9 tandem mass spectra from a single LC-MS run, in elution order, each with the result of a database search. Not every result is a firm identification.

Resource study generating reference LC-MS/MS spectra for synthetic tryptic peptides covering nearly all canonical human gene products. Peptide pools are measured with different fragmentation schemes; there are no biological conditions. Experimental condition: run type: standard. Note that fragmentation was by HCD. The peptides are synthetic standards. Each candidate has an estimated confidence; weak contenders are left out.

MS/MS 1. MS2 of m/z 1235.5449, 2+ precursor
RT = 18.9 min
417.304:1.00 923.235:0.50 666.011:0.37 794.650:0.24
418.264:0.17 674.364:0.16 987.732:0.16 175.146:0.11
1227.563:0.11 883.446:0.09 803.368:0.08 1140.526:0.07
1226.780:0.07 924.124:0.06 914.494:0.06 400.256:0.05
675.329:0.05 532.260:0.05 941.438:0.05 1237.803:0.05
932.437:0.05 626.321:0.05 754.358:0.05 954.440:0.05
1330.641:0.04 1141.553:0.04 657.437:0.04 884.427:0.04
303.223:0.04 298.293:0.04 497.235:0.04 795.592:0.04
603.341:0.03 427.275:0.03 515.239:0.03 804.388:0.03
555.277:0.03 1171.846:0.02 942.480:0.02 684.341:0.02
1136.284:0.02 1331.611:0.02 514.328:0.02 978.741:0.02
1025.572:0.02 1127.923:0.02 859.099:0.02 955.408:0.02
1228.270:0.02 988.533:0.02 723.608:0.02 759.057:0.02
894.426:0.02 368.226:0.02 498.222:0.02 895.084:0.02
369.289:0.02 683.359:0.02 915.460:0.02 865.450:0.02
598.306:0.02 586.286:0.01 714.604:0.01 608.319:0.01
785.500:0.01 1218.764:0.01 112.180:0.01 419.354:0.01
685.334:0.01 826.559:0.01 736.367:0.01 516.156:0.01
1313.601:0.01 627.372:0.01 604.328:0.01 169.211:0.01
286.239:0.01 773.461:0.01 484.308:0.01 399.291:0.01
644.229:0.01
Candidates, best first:
1. AGAPAEEGAEAADNQREEAADNQR (confidence 0.60)
Peak assignments:
- 497.235: b_6
- 803.368: y_7
- 1313.601: y_11-NH3

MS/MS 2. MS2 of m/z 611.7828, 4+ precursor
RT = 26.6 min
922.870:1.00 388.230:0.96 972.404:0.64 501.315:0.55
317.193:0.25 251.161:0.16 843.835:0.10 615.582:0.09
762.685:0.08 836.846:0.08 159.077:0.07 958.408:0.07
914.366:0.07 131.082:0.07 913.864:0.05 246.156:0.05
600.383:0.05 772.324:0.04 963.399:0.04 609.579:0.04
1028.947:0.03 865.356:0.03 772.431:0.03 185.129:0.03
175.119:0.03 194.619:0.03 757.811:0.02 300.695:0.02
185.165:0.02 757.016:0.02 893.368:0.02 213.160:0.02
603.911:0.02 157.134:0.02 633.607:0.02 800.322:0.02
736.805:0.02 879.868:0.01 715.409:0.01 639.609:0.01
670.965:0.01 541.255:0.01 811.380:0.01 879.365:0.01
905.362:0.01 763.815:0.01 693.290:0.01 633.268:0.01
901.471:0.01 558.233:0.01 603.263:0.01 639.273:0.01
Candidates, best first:
1. SASTESGFHNHTDTAEGDVIAAAR (confidence 0.90)
Theoretical neutral mass: 2443.1000 Da
Cleavages seen: 11 of 23
Peak assignments:
- 131.082: a_2
- 157.134: int. IA-CO
- 159.077: b_2
- 175.119: y_1
- 185.129: int. IA
- 185.165: int. VI-CO
- 194.619: y_4^2
- 213.160: int. VI
- 246.156: y_2
- 251.161: y_5^2
- 300.695: y_6^2
- 317.193: y_3
- 388.230: y_4
- 501.315: y_5
- 558.233: b_16^3
- 600.383: y_6
- 615.582: b_18^3
- 715.409: y_7
- 736.805: b_14^2
- 762.685: y_22^3
- 763.815: b_15-NH3^2
- 772.324: b_15^2
- 772.431: y_8
- 836.846: b_16^2
- 865.356: b_17^2
- 901.471: y_9
- 913.864: b_18-H2O^2
- 914.366: b_18-H2O^2+i
- 922.870: b_18^2
- 963.399: b_19-H2O^2
- 972.404: b_19^2
- 1028.947: b_20^2

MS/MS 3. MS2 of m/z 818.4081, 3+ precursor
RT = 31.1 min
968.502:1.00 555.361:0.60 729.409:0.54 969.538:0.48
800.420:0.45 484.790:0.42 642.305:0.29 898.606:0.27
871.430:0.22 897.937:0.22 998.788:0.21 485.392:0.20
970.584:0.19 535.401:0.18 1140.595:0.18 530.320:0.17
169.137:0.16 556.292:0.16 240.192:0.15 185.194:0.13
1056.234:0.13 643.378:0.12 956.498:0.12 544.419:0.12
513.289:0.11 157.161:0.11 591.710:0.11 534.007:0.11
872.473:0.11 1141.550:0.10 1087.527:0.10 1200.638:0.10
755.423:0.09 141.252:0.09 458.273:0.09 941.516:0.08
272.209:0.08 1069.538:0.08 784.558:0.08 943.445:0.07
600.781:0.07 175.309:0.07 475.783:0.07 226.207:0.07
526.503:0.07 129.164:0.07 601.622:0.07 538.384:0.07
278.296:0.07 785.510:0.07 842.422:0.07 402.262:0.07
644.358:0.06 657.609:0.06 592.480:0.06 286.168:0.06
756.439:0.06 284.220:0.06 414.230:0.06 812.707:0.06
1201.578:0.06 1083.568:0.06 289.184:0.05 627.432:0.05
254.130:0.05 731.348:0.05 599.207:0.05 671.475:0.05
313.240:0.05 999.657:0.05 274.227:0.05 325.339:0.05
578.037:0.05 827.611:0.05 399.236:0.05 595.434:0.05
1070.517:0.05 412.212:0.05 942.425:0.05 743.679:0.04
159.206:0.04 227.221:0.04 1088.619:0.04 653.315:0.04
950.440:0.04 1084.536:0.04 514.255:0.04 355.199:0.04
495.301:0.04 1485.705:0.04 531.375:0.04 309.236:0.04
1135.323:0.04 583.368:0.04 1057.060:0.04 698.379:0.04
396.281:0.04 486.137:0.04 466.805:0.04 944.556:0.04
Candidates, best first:
1. KLC(+57.02)QPQSTGSLLGDPAASSPPGER (confidence 0.60)
Peak assignments:
- 842.422: b_7
- 871.430: y_9
- 897.937: b_18-NH3^2
- 1087.527: b_10

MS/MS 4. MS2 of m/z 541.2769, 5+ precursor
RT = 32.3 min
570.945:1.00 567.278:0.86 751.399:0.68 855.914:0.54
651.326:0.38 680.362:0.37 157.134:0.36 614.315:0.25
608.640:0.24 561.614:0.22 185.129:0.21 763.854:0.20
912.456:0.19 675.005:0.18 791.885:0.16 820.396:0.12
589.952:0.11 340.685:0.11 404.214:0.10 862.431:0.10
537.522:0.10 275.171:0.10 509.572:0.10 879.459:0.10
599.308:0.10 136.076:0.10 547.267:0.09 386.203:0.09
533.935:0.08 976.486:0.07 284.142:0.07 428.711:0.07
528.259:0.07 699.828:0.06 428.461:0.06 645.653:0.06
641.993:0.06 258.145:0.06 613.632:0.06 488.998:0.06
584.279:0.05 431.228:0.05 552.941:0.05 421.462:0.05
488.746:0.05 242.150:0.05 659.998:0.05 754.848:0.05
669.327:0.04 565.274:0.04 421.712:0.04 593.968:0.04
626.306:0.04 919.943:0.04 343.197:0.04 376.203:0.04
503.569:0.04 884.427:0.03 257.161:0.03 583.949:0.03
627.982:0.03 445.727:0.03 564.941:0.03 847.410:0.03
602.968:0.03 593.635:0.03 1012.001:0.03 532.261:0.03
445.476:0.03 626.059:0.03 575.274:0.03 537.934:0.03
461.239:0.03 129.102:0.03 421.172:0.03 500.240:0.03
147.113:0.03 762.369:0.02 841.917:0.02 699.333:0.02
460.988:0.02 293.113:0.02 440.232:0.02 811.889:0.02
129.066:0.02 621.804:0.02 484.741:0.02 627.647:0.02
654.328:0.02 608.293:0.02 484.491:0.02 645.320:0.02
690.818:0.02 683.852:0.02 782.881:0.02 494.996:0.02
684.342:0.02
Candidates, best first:
1. ALEEQHSLLHAHSEQLQALYEQK (confidence 0.99)
Theoretical neutral mass: 2701.3460 Da
Cleavages seen: 11 of 22
Peak assignments:
- 129.102: y_1-H2O
- 136.076: immonium Y
- 147.113: y_1
- 157.134: a_2
- 185.129: b_2
- 242.150: int. QL
- 257.161: y_2-H2O
- 258.145: y_2-NH3
- 275.171: y_2
- 284.142: y_4^2
- 293.113: int. YE
- 340.685: y_5^2
- 376.203: y_6^2
- 386.203: y_3-H2O
- 404.214: y_3
- 421.172: int. YEQ
- 431.228: y_7-H2O^2
- 440.232: y_7^2
- 445.727: b_8-H2O^2
- 500.240: int. LEEQ
- 528.259: b_14^3
- 567.278: y_4
- 570.945: b_15^3
- 608.640: b_16^3
- 651.326: b_17^3
- 675.005: b_18^3
- 680.362: y_5
- 683.852: b_12^2
- 751.399: y_6
- 782.881: b_14-H2O^2
- 791.885: b_14^2
- 855.914: b_15^2
- 862.431: y_7-NH3
- 879.459: y_7
- 912.456: b_16^2
- 976.486: b_17^2
- 1012.001: b_18^2

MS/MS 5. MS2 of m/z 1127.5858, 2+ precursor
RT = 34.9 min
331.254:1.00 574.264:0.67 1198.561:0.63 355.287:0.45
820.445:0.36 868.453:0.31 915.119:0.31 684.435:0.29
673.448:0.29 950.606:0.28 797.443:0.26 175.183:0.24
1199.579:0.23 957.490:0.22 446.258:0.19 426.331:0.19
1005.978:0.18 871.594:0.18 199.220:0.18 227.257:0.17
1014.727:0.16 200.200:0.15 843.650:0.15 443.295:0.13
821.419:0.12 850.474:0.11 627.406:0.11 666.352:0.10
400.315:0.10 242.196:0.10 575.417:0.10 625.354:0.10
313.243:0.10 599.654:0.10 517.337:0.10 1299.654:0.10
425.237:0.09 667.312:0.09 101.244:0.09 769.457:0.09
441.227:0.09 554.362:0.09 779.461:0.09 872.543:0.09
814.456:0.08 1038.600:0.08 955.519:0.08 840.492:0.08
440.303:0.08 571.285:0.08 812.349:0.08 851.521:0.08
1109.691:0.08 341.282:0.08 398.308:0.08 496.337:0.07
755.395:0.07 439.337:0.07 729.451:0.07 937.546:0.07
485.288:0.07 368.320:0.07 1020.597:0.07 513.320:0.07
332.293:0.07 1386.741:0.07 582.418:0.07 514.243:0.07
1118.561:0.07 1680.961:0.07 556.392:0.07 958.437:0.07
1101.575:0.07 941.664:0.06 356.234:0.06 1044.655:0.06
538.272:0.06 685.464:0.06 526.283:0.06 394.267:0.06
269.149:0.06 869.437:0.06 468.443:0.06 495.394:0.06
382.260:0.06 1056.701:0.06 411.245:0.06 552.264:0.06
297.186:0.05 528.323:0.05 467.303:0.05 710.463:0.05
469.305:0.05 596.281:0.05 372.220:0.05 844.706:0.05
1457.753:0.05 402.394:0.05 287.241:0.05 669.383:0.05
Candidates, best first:
1. LLQASGGGLASTPGSHFVGADGVR (confidence 0.60)
Peak assignments:
- 666.352: b_8-H2O
- 769.457: a_9
- 797.443: b_9
- 820.445: y_8
- 850.474: b_10-H2O
- 869.437: b_19^2
- 955.519: b_11
- 957.490: y_9
- 1005.978: y_22-NH3^2
- 1118.561: precursor-H2O^2
- 1299.654: y_13

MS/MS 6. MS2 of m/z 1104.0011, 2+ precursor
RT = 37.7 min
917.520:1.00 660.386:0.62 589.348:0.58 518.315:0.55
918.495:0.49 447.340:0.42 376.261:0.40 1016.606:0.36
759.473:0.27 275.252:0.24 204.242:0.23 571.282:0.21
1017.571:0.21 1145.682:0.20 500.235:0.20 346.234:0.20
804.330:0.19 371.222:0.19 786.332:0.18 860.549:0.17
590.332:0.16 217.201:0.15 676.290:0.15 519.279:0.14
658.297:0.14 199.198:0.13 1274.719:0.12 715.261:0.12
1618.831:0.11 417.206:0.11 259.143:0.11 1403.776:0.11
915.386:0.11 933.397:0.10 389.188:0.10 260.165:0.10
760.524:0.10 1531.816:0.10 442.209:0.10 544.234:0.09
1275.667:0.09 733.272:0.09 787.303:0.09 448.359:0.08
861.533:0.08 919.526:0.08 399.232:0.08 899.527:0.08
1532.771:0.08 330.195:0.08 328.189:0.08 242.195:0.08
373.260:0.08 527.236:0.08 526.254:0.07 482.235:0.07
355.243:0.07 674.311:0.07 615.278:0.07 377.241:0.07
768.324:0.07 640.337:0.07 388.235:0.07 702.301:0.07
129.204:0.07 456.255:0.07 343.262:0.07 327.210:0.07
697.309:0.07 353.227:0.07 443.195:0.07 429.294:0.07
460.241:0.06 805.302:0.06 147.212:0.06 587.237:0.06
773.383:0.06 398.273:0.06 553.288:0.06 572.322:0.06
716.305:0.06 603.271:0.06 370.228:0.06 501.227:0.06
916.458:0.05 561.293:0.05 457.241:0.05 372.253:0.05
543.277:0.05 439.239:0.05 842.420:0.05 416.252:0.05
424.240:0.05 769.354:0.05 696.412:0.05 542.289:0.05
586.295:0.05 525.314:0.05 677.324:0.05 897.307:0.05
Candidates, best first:
1. GDSEEASGAEEEVGTVAAAATAGK (confidence 0.60)
Peak assignments:
- 715.261: b_8-H2O
- 733.272: b_8
- 917.520: y_11

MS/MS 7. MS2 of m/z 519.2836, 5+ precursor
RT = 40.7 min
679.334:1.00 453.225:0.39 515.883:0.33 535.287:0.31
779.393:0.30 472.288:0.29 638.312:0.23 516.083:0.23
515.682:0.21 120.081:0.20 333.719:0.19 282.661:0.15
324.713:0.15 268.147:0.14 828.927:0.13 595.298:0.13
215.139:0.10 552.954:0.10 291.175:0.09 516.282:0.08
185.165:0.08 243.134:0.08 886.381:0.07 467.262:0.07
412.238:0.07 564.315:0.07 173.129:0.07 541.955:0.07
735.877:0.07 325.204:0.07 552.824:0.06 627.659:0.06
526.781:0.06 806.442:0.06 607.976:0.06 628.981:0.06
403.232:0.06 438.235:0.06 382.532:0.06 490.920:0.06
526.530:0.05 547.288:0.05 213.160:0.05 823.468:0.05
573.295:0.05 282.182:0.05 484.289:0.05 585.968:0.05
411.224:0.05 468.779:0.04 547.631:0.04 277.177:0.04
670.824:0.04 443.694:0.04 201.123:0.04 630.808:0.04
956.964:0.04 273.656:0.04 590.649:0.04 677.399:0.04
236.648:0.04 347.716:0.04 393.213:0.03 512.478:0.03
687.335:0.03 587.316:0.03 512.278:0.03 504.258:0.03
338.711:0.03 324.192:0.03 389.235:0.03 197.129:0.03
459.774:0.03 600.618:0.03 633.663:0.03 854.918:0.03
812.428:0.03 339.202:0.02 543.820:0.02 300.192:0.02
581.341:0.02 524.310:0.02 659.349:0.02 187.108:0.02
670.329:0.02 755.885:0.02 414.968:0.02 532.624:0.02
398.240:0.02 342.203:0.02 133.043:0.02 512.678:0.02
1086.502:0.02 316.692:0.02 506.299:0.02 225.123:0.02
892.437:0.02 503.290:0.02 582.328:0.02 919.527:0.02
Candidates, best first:
1. QLKNPLEIVSIPDNHGHIDPSLR (confidence 0.99)
Theoretical neutral mass: 2591.3820 Da
Cleavages seen: 12 of 22
Peak assignments:
- 173.129: int. SI-CO
- 185.165: int. IV-CO
- 187.108: int. VS
- 201.123: int. SI
- 213.160: int. IV
- 215.139: int. LE-CO
- 225.123: b_2-NH3
- 236.648: y_4^2
- 243.134: int. LE
- 282.182: int. IVS-H2O
- 282.661: b_5-NH3^2
- 291.175: b_5^2
- 300.192: int. IVS
- 324.192: int. EIV-H2O
- 338.711: b_6-H2O^2
- 339.202: b_6-NH3^2
- 342.203: int. EIV
- 347.716: b_6^2
- 382.532: y_10^3
- 403.232: b_7-H2O^2
- 412.238: b_7^2
- 453.225: y_12^3
- 459.774: b_8-H2O^2
- 467.262: b_4-NH3
- 468.779: b_8^2
- 472.288: y_4
- 484.289: b_4
- 490.920: y_13^3
- 515.682: precursor-H2O^5
- 515.883: precursor-NH3^5
- 516.083: precursor-NH3^5+i
- 516.282: precursor-NH3^5+2i
- 552.824: b_10-H2O^2
- 552.954: y_15^3
- 564.315: b_5-NH3
- 573.295: y_10^2
- 581.341: b_5
- 587.316: y_5
- 590.649: y_16^3
- 630.808: y_11^2
- 633.663: y_17^3
- 670.329: y_12-H2O^2
- 670.824: y_12-NH3^2
- 677.399: b_6-NH3
- 679.334: y_12^2
- 735.877: y_13^2
- 779.393: y_14^2
- 806.442: b_7-NH3
- 823.468: b_7
- 828.927: y_15^2
- 919.527: b_8-NH3

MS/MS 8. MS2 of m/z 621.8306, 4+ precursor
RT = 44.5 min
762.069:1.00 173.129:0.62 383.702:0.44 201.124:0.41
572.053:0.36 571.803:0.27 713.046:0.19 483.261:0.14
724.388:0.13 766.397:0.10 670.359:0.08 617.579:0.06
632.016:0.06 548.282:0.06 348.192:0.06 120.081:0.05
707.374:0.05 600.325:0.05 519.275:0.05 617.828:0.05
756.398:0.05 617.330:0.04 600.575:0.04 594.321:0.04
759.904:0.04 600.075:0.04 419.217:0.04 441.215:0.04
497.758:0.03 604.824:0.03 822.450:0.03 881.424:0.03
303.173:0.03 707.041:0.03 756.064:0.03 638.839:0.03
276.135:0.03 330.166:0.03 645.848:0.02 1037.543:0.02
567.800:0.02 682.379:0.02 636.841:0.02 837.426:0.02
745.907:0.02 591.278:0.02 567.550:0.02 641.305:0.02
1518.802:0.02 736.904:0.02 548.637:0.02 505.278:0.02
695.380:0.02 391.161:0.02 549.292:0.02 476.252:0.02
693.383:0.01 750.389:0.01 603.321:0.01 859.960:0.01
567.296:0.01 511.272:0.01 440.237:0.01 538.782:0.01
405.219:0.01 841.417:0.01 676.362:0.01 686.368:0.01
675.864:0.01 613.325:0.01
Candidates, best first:
1. SLFQDIHPVPAALTLDPGTAHQR (confidence 0.99)
Theoretical neutral mass: 2483.2921 Da
Cleavages seen: 17 of 22
Peak assignments:
- 120.081: immonium F
- 173.129: a_2
- 201.124: b_2
- 276.135: int. FQ
- 330.166: int. TLD
- 348.192: b_3
- 383.702: y_7^2
- 391.161: int. FQD
- 440.237: y_3
- 441.215: y_8^2
- 476.252: b_4
- 483.261: y_14^3
- 497.758: y_9^2
- 511.272: y_4
- 519.275: b_9^2
- 548.282: y_10^2
- 548.637: y_16^3
- 567.800: b_10^2
- 571.803: y_21^4
- 572.053: y_21^4+i
- 591.278: b_5
- 594.321: y_17^3
- 600.075: y_22^4
- 600.325: y_22^4+i
- 600.575: y_22^4+2i
- 603.321: b_11^2
- 604.824: y_11^2
- 617.330: precursor-H2O^4
- 617.579: precursor-NH3^4
- 617.828: precursor-NH3^4+i
- 632.016: y_18^3
- 638.839: b_12^2
- 670.359: y_19^3
- 675.864: y_13^2
- 676.362: y_13^2+i
- 695.380: b_13^2
- 713.046: y_20^3
- 724.388: y_14^2
- 736.904: b_14-H2O^2
- 745.907: b_14^2
- 762.069: y_21^3
- 766.397: y_7
- 822.450: y_16^2
- 841.417: b_7
- 859.960: b_16^2
- 881.424: y_8
- 1037.543: b_9

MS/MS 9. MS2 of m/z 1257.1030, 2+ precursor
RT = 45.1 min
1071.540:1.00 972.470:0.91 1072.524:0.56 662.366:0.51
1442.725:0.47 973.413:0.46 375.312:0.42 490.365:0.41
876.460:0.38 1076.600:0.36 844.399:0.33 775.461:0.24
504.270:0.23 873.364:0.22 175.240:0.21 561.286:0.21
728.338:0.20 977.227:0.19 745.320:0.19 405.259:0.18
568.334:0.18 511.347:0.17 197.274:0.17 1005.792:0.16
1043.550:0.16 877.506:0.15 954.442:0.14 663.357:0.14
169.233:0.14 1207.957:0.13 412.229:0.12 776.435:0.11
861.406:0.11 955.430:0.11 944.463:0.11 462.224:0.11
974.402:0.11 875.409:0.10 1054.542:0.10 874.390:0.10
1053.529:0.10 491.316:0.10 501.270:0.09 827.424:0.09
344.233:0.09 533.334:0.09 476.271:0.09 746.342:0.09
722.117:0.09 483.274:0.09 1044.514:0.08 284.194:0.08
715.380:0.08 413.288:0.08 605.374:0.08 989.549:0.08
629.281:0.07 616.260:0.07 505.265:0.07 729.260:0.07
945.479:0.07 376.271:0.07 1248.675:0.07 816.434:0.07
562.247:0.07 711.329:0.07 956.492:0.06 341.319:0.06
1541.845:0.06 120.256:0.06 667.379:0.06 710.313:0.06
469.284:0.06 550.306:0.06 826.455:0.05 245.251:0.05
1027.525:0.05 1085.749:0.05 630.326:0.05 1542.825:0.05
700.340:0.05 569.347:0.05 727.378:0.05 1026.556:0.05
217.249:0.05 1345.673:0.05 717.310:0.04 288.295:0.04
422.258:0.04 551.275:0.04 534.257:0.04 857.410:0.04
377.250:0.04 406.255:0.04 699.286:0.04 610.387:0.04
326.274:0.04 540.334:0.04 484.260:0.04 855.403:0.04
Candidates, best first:
1. VPFC(+57.02)GPGEQVPGPDSLTLGDDSIR (confidence 0.60)
Peak assignments:
- 1345.673: y_13
- 1442.725: y_14